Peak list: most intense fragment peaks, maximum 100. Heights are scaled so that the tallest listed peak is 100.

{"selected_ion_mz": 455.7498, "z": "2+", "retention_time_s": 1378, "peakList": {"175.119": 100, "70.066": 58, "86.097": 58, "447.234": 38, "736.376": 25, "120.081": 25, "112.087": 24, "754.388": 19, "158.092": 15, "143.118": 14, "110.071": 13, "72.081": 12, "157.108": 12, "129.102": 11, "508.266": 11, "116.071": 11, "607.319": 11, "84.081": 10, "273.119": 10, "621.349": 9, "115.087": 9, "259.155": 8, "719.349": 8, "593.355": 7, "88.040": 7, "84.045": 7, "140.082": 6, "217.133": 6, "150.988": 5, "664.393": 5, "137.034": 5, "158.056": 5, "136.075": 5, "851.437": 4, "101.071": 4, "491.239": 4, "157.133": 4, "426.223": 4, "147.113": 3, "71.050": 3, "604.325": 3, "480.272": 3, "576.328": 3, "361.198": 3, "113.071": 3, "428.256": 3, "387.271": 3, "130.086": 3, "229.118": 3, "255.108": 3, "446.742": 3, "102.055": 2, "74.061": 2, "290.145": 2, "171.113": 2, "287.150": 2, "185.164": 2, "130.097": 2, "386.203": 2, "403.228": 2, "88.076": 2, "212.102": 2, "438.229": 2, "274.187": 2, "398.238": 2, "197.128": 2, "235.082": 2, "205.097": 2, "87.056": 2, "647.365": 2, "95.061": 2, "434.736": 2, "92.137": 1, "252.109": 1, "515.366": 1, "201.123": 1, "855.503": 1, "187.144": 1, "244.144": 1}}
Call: RFGFLDR, almost certain
Elemental formula: C42H63N13O10 | Theoretical neutral mass: 909.4821 Da | Precursor mass error: +3.2 ppm | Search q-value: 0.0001 | Measured neutral mass: 909.485 Da | Residues the ladder does not order: none
Assigned peaks:
m/z 175.119: y1
m/z 290.145: y2
m/z 403.228: y3
m/z 607.319: y5
m/z 754.388: y6
m/z 361.198: b3
m/z 508.266: b4
m/z 621.349: b5
m/z 736.376: b6
m/z 157.108: y1-H2O
m/z 158.092: y1-NH3
m/z 273.119: y2-NH3
m/z 386.203: y3-NH3
m/z 287.150: b2-NH3
m/z 491.239: b4-NH3
m/z 604.325: b5-NH3
m/z 719.349: b6-NH3
m/z 480.272: a4
m/z 593.355: a5
m/z 446.742: precursor-H2O²⁺
m/z 447.234: precursor-NH3²⁺
m/z 201.123: internal-LD-CO
m/z 205.097: internal-FG
m/z 229.118: internal-LD
m/z 86.097: immonium L/I
m/z 88.040: immonium D
m/z 112.087: immonium R-NH3
m/z 120.081: immonium F

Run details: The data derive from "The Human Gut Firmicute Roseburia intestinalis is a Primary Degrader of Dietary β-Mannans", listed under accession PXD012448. Sample from Roseburia intestinalis L1-82. Sample conditions: strain: L1-82; genome: PRJNA30005; medium: YCFA with 0.5% glucose; time: mid-exponential phase. Enzyme: trypsin. Spectra were acquired by HCD fragmentation; the instrument was Q Exactive.